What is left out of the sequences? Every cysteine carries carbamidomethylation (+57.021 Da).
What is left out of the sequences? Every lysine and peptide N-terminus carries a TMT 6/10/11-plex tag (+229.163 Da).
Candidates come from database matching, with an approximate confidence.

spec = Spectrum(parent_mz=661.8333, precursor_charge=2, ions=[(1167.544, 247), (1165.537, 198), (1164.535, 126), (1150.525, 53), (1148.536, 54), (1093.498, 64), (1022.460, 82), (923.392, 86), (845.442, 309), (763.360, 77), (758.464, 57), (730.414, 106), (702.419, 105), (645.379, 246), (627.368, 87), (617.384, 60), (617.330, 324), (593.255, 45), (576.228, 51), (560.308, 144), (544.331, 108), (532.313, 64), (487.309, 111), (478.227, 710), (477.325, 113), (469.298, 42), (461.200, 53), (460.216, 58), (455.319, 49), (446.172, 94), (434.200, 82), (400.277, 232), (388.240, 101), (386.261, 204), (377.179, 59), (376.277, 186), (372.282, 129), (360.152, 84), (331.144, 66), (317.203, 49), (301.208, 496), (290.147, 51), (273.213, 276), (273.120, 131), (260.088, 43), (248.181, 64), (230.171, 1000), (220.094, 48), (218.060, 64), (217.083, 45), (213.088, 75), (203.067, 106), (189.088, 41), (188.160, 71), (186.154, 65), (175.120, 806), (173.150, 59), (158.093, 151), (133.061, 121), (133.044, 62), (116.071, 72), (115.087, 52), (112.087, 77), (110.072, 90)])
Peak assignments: 175.120 -> y1 +R; 290.147 -> y2 +D; 377.179 -> y3 +S; 478.227 -> y4 +T; 593.255 -> y5 +N[+0.9840]; 763.360 -> y7 +GL; 923.392 -> y8 +C; 1022.460 -> y9 +V; 301.208 -> b1 +A; 400.277 -> b2 +V; 560.308 -> b3 +C; 617.330 -> b4 +G; 730.414 -> b5 +L; 845.442 -> b6 +N[+0.9840]; 158.093 -> y1-NH3; 273.120 -> y2-NH3; 360.152 -> y3-NH3; 460.216 -> y4-H2O; 461.200 -> y4-NH3; 576.228 -> y5-NH3; 273.213 -> a1; 372.282 -> a2; 532.313 -> a3; 702.419 -> a5; 189.088 -> int TS; 203.067 -> int SD; 217.083 -> int N[+0.9840]T; 218.060 -> int CG; 331.144 -> int CGL; 446.172 -> int CGLN[+0.9840]; 112.087 -> Imm-R-NH3; 133.044 -> Imm-C(cam); 230.171 -> intact tag
First choice: AVCGLN[+0.9840]TSDR
Estimated probability: 99%
Competing matches: nothing close
PTMs: deamidation on N6 | Elemental formula: C50[13C]4H92N15[15N]O20S | Intensity explained: 67% | Protein match: Mitochondrial sodium/calcium exchanger protein (Slc8b1, Q925Q3) | Position in protein: 55-64 | Taxon: Mus musculus | Observed mass: 1321.652 Da | Order not fixed by the main ion series: none

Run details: The sample was sourced from Mus musculus. The sample: strain: C57BL/6J; material: pancreatic islets.